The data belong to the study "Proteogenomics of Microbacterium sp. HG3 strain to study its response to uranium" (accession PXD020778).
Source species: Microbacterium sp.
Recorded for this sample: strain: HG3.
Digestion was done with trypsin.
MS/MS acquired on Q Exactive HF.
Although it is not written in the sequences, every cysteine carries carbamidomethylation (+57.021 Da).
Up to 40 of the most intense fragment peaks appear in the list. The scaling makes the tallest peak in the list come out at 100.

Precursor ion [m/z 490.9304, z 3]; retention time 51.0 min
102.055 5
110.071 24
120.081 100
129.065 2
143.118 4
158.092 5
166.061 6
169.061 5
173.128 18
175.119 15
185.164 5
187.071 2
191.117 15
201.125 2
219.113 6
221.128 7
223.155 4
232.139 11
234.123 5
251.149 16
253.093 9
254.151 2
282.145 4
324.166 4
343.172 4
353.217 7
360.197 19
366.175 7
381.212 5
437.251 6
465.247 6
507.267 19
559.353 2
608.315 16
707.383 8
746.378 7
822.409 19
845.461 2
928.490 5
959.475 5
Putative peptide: EGLVLHDVTFQGR
ID confidence: 99%
Modifications: none | Formula: C65H103N19O20 | Theoretical neutral mass: 1469.7627 Da | Share of listed intensity explained: 81% | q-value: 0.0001
Identified fragments: {"a1": 102.055, "immonium H": 110.071, "immonium F": 120.081, "y1-NH3": 158.092, "b2-H2O": 169.061, "internal VT-CO": 173.128, "y1": 175.119, "b2": 187.071, "internal VT": 201.125, "internal LH-CO": 223.155, "y2": 232.139, "internal LH": 251.149, "internal HD": 253.093, "b3-H2O": 282.145, "y3-NH3": 343.172, "y3": 360.197, "internal LHD": 366.175, "b4-H2O": 381.212, "internal VLHD": 465.247, "y4": 507.267, "y5": 608.315, "y6": 707.383, "b7-H2O": 746.378, "y7": 822.409, "y8": 959.475}